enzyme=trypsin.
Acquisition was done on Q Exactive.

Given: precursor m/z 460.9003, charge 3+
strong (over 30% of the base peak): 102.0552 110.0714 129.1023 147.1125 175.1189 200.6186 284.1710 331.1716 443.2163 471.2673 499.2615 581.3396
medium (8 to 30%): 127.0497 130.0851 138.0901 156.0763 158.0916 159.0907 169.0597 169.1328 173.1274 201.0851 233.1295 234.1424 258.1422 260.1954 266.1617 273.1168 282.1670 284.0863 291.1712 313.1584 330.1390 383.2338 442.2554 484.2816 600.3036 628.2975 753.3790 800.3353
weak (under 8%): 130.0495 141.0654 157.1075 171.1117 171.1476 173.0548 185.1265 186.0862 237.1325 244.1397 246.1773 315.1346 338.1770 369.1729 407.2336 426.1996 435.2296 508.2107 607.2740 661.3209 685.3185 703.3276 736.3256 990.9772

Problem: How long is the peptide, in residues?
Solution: 13 residues long.

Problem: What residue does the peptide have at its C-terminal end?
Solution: The residue is lysine (K).

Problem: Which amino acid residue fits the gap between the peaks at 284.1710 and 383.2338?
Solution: Gap: 99.0628 | Match: valine (V) | Residue mass: 99.0684

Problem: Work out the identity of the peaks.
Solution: y1 +K = 147.11 | y2 +H = 284.17 | y3 +V = 383.23 | y4 +T = 484.28 | y5 +P = 581.34 | y5++ = 291.17 | y7 +GD = 753.38 | b2 +RS = 244.14 | b3 +S = 331.17 | b5 +PA = 499.26 | b6 +E = 628.30 | b7 +G = 685.32 | b8 +D = 800.34 | y1-H2O = 129.10 | y1-NH3 = 130.09 | y2-H2O = 266.16 | y5-H2O++ = 282.17 | b3-H2O = 313.16 | a5 = 471.27 | a6 = 600.30 | internal GD = 173.05 | internal AE = 201.09 | internal VH = 237.13 | internal PTVH = 435.23 | immonium E = 102.06 | immonium H = 110.07

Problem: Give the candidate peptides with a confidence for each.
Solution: RSSPAEGDPTVHK
Match probability: 99%
Close rivals: none